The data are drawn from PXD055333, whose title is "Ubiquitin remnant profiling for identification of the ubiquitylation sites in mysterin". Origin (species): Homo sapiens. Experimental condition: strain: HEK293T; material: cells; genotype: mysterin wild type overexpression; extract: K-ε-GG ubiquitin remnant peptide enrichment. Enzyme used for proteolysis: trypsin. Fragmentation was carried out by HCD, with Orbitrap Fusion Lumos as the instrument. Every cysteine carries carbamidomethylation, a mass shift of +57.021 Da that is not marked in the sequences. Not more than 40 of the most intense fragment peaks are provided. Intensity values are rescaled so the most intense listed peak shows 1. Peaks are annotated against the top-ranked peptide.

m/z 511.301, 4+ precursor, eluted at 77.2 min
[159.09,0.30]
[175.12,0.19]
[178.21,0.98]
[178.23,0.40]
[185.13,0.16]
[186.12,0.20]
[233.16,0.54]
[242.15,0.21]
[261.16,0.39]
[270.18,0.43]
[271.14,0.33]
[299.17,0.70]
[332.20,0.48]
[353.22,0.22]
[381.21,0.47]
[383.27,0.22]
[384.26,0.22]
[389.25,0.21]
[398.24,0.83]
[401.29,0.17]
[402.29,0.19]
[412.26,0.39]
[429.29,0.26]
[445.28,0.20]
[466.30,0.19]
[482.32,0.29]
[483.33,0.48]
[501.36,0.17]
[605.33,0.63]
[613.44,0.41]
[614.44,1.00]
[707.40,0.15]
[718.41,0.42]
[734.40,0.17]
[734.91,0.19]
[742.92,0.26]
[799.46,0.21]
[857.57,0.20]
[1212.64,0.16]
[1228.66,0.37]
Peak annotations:
389.25 y2 +K[+114.0429]K
605.33 y4 +SE
718.41 y5 +L
1228.66 y9
707.40 y11++ +GK
742.92 y12++ +A
799.46 y13++ +L
261.16 b2 +IF
332.20 b3 +A
445.28 b4 +L
734.40 y12-NH3++
233.16 a2
242.15 int. LAG
159.09 Imm-W
Assignment: IFALLAGKPVWQLSEK[+114.0429]K [99%]
PTMs: a diglycine remnant of ubiquitin on K16
Elemental formula: C97H156N24O24
Matched intensity: 32%
Cleavages seen: 9 of 16
Species: Homo sapiens
Residues whose order the peaks leave open: I1-F2, G7-K8, P9-Q12, S14-E15, K16-K17